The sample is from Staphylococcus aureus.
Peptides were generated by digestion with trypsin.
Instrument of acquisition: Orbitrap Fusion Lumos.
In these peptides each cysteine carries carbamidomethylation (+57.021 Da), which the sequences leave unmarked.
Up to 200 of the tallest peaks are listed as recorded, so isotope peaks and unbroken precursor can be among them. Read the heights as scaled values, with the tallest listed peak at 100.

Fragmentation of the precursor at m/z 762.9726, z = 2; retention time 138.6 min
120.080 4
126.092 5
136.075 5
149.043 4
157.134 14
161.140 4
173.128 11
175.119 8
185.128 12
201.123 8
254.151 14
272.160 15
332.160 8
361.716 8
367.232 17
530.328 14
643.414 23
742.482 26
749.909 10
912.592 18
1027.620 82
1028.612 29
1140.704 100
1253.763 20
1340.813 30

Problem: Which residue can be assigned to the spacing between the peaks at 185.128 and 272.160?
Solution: The two peaks differ by 87.032; this matches serine (S), residue mass 87.032.

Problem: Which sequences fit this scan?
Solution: ALSILDK[+42.0106]VIELIR (90%)

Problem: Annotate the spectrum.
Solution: [(175.119, "y1"), (530.328, "y4"), (643.414, "y5"), (742.482, "y6"), (912.592, "y7"), (1027.620, "y8"), (1140.704, "y9"), (1340.813, "y11"), (185.128, "b2"), (272.160, "b3"), (254.151, "b3-H2O"), (367.232, "b4-H2O"), (157.134, "a2"), (173.128, "internal LS-CO"), (201.123, "internal LS"), (126.092, "K(ac)-NH3 immonium")]

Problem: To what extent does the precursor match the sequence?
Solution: m/z calculated: 762.9716. Resulting error: +1.3 ppm.

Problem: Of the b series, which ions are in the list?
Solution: b2 and b3.

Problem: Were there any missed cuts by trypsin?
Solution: Missed sites: 0.